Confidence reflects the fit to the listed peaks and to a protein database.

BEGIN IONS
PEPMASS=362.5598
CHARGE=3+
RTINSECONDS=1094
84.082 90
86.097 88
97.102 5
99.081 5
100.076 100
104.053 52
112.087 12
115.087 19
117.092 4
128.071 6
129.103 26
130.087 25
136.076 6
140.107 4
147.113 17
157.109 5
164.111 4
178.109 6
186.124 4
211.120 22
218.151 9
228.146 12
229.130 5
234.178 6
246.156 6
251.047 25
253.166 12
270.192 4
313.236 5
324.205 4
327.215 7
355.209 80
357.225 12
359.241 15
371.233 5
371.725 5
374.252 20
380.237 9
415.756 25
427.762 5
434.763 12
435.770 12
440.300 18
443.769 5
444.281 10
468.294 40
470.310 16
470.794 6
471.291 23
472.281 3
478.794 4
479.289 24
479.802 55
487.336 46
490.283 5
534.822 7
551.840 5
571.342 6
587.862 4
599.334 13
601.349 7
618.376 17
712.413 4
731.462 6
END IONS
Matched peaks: {"147.113": "y1 +K", "218.151": "y2 +A", "374.252": "y3 +R", "487.336": "y4 +I", "618.376": "y5 +M", "731.462": "y6 +L", "444.281": "y7 2+ +R", "479.802": "y8 2+ +A", "128.071": "b1 +(+27.99)-V", "355.209": "b3 +AR", "178.109": "b3 2+", "468.294": "b4 +L", "599.334": "b5 +M", "712.413": "b6 +I", "434.763": "b7 2+ +R", "129.103": "y1-H2O", "130.087": "y1-NH3", "357.225": "y3-NH3", "470.310": "y4-NH3", "601.349": "y5-NH3", "435.770": "y7-NH3 2+", "471.291": "y8-NH3 2+", "100.076": "a1", "327.215": "a3", "440.300": "a4", "571.342": "a5", "228.146": "int AR", "270.192": "int RL", "84.082": "imm(K-NH3)", "86.097": "imm(L/I)", "104.053": "imm(M)", "112.087": "imm(R-NH3)"}
Best match: (+27.99)-VARLMIRAK
Confidence: 0.90
Calculated monoisotopic mass: 1084.6539 Da; Backbone bonds with an ion: 8 of 8; Observed mass: 1084.658 Da; Order taken from the database: none

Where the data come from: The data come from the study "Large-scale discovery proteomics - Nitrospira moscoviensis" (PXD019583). The biological source of the sample is Nitrospira moscoviensis. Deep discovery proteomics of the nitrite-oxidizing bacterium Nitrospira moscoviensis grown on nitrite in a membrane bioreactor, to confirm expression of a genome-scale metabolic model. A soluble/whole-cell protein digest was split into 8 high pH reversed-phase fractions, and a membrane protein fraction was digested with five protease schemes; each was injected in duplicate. Recorded for this sample: strain: M-1; genome: NZ_CP011801.1; material: cells; medium: NOB mineral salts medium with nitrite; setting: membrane bioreactor, steady state; extract: membrane protein fraction (DDM solubilised). Proteins were cut into peptides with trypsin. What were the spectra measured on? Q Exactive.